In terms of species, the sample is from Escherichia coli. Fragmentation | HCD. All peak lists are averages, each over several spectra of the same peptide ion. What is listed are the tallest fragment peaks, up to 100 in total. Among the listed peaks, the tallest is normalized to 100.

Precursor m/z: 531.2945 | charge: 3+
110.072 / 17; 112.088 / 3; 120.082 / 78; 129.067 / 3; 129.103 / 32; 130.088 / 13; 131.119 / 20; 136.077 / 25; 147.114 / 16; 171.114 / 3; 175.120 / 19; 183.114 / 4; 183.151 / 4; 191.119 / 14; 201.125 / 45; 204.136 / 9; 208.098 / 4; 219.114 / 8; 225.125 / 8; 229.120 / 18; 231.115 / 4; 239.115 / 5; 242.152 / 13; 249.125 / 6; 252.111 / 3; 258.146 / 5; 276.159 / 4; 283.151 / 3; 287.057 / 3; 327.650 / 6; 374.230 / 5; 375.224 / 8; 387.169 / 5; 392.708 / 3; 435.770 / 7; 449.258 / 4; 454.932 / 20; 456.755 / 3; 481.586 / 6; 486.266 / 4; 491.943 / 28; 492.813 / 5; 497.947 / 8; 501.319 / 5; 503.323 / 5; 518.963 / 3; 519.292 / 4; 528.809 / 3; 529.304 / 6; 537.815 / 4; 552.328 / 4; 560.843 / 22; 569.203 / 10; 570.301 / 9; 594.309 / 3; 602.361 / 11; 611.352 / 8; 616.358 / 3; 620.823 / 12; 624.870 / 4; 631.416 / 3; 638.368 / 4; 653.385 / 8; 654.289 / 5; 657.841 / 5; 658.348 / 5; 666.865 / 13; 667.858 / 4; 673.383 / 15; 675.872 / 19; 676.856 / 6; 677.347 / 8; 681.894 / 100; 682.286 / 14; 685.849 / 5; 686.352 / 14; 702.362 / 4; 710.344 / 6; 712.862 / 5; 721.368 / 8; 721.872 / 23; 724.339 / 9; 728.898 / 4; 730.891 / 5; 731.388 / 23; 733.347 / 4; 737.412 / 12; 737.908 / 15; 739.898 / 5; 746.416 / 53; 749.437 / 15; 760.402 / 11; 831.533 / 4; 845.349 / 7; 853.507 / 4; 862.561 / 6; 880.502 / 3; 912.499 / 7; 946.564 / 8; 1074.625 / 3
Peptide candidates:
1) LQEFQDSLKKVEK - 99%
Molecular formula: C71H118N18O23 | Calculated mass: 1590.8617 Da | Intensity explained: 26% | Taxon: Escherichia coli
Identified fragments: 120.082 (imm. F), 129.103 (y1-H2O), 731.388 (y12-NH3 2+), 675.872 (y11 2+), 147.114 (y1), 666.865 (y11-H2O 2+), 130.088 (y1-NH3), 242.152 (b2), 611.352 (y10 2+), 375.224 (y3), 946.564 (y8), 225.125 (b2-NH3), 529.304 (y9-NH3 2+), 258.146 (y2-H2O), 730.891 (y12-H2O 2+), 503.323 (y4), 739.898 (y12 2+), 831.533 (y7), 276.159 (y2), 537.815 (y9 2+), 528.809 (y9-H2O 2+), 631.416 (y5), 1074.625 (y9)